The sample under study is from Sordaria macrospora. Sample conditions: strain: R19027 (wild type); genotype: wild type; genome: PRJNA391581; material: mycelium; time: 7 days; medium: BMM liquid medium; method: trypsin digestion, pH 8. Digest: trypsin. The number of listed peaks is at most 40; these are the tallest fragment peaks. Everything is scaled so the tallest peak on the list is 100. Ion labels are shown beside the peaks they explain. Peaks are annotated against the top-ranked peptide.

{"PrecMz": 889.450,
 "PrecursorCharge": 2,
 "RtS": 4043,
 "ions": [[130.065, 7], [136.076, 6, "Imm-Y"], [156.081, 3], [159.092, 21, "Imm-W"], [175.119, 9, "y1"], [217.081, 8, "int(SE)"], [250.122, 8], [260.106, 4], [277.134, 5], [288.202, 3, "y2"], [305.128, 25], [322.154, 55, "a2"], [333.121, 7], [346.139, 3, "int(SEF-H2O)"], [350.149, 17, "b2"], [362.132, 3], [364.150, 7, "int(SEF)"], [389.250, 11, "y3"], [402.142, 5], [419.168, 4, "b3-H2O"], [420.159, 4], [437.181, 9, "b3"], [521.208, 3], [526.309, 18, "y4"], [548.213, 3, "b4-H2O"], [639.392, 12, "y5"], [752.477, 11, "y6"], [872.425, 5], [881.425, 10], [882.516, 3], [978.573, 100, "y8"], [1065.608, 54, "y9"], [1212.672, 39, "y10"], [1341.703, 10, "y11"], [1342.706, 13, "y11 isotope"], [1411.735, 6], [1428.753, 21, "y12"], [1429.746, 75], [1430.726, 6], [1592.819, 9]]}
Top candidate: WYSEFSPELLHTIR, probability 99%
Modifications: none; Calculated monoisotopic mass: 1776.8835 Da; Explained intensity: 70%; Source protein: Uncharacterized protein (SMACR_01089, A0A8S8ZFK4); Location: 615-628; Neutral mass: 1776.885 Da